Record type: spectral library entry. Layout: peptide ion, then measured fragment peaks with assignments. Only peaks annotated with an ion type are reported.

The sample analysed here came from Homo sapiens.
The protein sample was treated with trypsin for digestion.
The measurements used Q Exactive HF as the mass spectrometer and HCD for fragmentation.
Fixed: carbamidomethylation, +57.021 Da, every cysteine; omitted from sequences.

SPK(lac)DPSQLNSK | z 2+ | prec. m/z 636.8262
234.145	16	y2
331.159	26	y3-NH3
348.188	20	y3
367.198	16	b3-H2O
385.209	32	b3
461.269	10	y4
482.231	10	b4-H2O
500.237	29	b4
540.280	12	int PSQLN
593.309	43	y10++
773.417	100	y7
888.437	39	y8
1088.554	20	y9
Confidence: good, 90%

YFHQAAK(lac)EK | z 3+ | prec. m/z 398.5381
257.140	22	int FH-CO
258.145	39	y2-H2O
266.125	22	int HQ
276.157	24	y2
285.136	100	int FH
302.168	13	int K(lac)E-CO
330.168	23	int K(lac)E
413.193	27	int FHQ
442.232	64	y7++
448.202	21	b3
476.271	54	y3
515.769	35	y8++
547.308	49	y4
618.345	54	y5
728.392	14	y6-H2O
729.383	35	y6-NH3
746.401	35	y6
Confidence: good, 90%